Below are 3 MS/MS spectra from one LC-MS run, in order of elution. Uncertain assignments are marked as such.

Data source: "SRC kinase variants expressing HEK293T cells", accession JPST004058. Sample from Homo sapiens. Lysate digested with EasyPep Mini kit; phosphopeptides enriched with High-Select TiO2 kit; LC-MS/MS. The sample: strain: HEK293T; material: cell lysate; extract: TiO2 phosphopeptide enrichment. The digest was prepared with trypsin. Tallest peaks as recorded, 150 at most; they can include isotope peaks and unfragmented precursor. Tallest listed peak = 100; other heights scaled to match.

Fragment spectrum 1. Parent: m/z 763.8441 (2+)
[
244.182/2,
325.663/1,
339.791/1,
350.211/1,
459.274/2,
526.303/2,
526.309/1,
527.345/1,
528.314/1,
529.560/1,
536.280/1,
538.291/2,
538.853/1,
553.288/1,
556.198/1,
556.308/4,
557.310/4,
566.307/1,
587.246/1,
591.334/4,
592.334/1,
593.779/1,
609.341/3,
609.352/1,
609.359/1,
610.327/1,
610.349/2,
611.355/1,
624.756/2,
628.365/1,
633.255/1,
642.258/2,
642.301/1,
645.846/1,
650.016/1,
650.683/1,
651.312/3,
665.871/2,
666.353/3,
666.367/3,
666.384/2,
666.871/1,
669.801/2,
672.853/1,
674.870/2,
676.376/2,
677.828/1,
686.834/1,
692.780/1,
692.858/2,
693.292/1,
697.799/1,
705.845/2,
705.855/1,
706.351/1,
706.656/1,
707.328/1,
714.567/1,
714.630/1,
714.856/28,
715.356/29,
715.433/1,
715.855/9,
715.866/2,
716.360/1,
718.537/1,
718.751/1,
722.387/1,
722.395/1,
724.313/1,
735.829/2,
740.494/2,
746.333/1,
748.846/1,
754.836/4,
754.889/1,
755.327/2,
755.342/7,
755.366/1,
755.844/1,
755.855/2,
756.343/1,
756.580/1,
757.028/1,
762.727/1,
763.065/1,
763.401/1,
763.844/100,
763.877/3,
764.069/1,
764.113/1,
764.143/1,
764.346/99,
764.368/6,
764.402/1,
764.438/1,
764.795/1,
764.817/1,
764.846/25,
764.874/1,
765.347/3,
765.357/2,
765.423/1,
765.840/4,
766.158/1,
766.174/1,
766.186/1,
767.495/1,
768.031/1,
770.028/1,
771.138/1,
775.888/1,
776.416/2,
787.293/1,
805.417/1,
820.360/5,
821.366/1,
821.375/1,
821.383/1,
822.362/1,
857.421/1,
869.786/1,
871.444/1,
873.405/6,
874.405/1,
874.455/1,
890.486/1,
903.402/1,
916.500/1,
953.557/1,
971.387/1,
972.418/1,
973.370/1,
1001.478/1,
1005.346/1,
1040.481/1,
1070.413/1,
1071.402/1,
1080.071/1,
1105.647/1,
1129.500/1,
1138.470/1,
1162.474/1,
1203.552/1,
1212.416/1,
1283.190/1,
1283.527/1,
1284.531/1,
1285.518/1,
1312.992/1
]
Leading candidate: GRPSKT[Phospho]PS[Phospho]PSQPK (0.90)
Modified residues: phosphorylation on T6 and phosphorylation on S8
Precursor error: +3.0 ppm
Share of listed intensity explained: 42%
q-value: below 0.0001
Stretches of unproven order: G1-K5, P7-S8, P9-Q11, P12-K13
Peak labels: b5+ (526.309); y5-H2O+ (538.291); y5+ (556.308); b6-H3PO4+ (609.341); b11-H2O++ (633.255); b11++ (642.258); b6+ (707.328); precursor-H3PO4++ (714.856); precursor-H3PO4++ 13C (715.356); precursor-H3PO4++ 13C2 (715.855); precursor-H3PO4++ 13C3 (716.360); y7-H3PO4+ (722.387); precursor-H2O++ (754.836); precursor-NH3++ (755.327); precursor++ (763.844); y7+ (820.360); y7+ 13C (821.366); b8-H3PO4+ (873.405); b8-H3PO4+ 13C (874.405); y8-H3PO4+ (903.402); b8+ (971.387); b11+ (1283.527); b11+ 13C (1284.531)

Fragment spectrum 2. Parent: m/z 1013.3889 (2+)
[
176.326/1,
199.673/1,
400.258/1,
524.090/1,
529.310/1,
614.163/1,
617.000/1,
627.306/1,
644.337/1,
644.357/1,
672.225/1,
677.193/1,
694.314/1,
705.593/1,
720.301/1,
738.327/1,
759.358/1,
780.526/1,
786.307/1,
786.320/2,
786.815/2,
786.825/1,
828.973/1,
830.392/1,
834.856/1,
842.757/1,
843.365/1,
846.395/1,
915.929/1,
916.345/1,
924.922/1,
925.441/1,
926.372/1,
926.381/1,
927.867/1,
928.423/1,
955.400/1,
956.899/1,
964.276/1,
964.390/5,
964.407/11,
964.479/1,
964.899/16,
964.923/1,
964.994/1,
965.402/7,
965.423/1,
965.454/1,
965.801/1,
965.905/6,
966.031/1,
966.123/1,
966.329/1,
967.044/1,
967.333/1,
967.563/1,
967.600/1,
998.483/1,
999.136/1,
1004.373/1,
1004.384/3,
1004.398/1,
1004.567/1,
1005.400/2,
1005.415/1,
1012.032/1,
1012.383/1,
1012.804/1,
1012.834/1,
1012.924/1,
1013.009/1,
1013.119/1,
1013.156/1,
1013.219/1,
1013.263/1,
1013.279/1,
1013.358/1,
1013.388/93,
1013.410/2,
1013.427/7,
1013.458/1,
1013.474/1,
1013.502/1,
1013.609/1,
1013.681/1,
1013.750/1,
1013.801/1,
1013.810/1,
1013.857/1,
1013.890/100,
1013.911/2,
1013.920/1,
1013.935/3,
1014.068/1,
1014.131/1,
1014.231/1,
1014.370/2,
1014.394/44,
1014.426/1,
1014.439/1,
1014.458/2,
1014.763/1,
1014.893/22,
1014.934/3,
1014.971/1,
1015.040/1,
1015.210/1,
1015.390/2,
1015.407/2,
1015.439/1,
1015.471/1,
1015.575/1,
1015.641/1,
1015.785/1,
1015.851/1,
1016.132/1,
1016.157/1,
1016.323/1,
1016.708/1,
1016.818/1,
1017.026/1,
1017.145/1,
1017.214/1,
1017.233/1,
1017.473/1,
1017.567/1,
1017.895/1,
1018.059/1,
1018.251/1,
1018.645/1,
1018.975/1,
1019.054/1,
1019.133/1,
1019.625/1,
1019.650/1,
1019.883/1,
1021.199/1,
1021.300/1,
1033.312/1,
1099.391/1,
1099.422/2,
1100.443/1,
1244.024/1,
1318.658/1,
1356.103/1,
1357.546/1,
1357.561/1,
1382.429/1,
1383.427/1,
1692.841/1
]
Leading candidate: S[Phospho]SSIS[Phospho]EEKGDSDDEKPR (0.35) or S[Phospho]SSISEEKGDS[Phospho]DDEKPR (0.30) or other (0.35)
The site of the modification is ambiguous.
Peak labels under the best match: y4+ (529.310); y5-NH3+ (627.306); y5+ (644.337); y12-NH3++ (694.314); y6+ (759.358); y13++ (786.320); y13++ 13C (786.815); y13++ 13C (786.825); y7+ (846.395); precursor-H3PO4++ (964.407); precursor-H2O++ (1004.384); precursor++ (1013.388); b12+ (1382.429); b12+ 13C (1383.427)

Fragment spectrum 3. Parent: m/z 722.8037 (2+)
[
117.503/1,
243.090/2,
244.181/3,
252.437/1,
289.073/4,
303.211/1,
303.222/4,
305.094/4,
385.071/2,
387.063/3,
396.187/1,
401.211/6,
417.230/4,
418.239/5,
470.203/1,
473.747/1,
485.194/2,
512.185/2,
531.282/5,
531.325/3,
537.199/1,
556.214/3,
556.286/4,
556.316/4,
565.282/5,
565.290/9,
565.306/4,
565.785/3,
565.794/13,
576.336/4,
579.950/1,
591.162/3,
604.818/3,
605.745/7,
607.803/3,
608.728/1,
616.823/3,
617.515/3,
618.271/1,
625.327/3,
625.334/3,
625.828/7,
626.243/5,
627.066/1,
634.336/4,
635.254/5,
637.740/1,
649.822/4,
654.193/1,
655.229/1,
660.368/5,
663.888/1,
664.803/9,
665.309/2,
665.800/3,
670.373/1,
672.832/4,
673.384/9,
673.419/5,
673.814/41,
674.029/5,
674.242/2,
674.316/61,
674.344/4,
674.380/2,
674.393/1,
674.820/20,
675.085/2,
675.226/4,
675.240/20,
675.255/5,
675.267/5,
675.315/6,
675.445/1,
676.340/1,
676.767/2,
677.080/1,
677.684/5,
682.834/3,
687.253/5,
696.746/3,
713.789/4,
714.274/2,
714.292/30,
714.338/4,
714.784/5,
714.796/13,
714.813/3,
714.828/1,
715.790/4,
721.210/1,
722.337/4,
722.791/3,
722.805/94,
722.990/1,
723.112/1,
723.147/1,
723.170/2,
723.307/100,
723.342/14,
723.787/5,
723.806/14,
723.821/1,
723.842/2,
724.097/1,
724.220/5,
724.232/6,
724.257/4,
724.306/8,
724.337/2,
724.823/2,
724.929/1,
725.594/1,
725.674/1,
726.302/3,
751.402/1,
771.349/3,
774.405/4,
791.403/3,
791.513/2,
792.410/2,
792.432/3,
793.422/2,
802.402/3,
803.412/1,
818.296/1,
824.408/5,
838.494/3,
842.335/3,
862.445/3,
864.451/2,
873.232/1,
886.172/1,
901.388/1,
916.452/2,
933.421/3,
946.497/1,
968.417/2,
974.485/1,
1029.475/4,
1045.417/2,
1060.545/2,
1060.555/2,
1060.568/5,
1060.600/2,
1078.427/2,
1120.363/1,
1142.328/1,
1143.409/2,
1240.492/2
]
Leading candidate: C[Carbamidomethyl]GS[Phospho]PTAMEIDKR (0.80) or C[Carbamidomethyl]GSPT[Phospho]AMEIDKR (0.20)
The site of the modification is ambiguous.
Peak labels under the best match: y2+ (303.211); y3-NH3+ (401.211); y3+ (418.239); y4+ (531.325); b6-H3PO4+ (556.214); y10-H3PO4++ (565.290); b6+ (654.193); y5+ (660.368); precursor-H3PO4++ (673.814); precursor-H3PO4++ 13C (674.316); b7-H3PO4+ (687.253); precursor-H2O++ (713.789); precursor-NH3++ (714.292); precursor-NH3++ 13C (714.796); precursor++ (722.805); y6+ (791.403); y6+ 13C (792.410); y7+ (862.445); y9+ (1060.545)